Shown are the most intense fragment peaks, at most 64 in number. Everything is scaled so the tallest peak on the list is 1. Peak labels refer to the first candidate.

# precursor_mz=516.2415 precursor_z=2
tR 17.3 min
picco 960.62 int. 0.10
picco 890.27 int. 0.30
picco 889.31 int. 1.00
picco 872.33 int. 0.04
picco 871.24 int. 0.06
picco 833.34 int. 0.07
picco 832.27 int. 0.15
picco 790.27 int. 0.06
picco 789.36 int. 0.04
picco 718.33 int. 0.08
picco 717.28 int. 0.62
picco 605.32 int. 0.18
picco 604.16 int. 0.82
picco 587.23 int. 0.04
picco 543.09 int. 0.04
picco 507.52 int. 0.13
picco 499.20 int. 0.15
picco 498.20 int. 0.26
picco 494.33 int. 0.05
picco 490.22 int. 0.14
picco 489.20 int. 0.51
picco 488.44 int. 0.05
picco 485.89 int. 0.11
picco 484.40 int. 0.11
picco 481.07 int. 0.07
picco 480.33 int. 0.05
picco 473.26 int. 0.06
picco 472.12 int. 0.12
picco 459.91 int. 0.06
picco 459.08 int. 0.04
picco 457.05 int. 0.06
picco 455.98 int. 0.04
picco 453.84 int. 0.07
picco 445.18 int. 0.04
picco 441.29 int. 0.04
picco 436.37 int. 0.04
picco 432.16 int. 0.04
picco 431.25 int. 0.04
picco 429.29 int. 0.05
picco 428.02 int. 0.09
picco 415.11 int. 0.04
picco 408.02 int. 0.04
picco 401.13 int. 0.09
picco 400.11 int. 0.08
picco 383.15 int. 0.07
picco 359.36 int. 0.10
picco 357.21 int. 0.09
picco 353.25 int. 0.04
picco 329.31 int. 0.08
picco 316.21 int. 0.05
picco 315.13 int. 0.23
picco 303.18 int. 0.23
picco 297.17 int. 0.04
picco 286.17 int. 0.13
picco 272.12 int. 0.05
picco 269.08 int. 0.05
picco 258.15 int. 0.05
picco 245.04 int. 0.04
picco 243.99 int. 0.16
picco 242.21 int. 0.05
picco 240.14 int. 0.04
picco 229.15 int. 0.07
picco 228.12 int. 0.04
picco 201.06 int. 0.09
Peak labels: 303.18 y2 +QR, 432.16 y3 +E, 489.20 y4 +G, 604.16 y5 +D, 717.28 y6 +L, 359.36 y6²⁺, 832.27 y7 +D, 889.31 y8 +G, 445.18 y8²⁺, 315.13 b4, 428.02 b5 +L, 543.09 b6 +D, 286.17 y2-NH3, 415.11 y3-NH3, 472.12 y4-NH3, 587.23 y5-NH3, 871.24 y8-H2O, 297.17 b4-H2O, 400.11 a5, 490.22 y4 iso1, 605.32 y5 iso1, 718.33 y6 iso1, 833.34 y7 iso1, 890.27 y8 iso1
Assignment: AAGDLDGEQR (firm, 99%)
Precursor error: +0.5 ppm
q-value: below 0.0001
From protein: Polyketide synthase PksM (pksM, P40872)
Protein's organism: Bacillus subtilis
Order not fixed by the main ion series: Q9-R10

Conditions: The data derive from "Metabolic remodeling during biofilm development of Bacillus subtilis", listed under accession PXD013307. Taxon: Bacillus subtilis subsp. subtilis NCIB 3610 = ATCC 6051 = DSM 10. The protease here was trypsin. Peptide fragmentation: HCD. MS2 resolution: low (0.5 m/z tolerance).